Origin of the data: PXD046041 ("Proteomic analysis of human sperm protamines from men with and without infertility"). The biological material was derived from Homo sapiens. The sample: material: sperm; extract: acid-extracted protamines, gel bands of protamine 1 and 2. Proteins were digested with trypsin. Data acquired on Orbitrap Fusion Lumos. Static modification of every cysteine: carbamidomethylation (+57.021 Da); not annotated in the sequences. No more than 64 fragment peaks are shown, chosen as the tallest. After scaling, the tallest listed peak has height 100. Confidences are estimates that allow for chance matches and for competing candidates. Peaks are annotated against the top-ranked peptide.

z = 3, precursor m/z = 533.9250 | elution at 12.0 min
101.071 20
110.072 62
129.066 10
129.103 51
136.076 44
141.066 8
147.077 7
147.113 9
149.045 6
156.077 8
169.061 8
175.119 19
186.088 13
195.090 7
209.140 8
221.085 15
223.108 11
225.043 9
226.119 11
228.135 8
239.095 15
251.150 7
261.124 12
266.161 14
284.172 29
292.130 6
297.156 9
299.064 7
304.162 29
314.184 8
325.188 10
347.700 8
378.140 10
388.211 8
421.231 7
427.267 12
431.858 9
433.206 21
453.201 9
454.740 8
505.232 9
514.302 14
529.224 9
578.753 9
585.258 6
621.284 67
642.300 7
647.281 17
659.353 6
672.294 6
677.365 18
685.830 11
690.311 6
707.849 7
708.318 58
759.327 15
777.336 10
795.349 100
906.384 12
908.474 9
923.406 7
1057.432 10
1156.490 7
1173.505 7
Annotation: y1 175.119 | y2 304.162 | y3 433.206 | y5 621.284 | y6 708.318 | y7 795.349 | y8 923.406 | y10 1173.505 | y12++ 707.849 | b2 186.088 | b3 314.184 | b4 427.267 | b5 514.302 | b6 677.365 | y6-H2O 690.311 | y7-H2O 777.336 | y8-NH3 906.384 | y8-H2O++ 453.201 | b2-NH3 169.061 | b3-NH3 297.156 | b6-H2O 659.353 | int. YQ 292.130 | imm Q 101.071 | imm Y 136.076
Peptide call: ANKISYQSSSTEER, probability 99%
Chemical formula: C65H106N20O27 | Theoretical neutral mass: 1598.7536 Da | Precursor error: -0.3 ppm | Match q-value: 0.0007 | Measured neutral mass: 1598.753 Da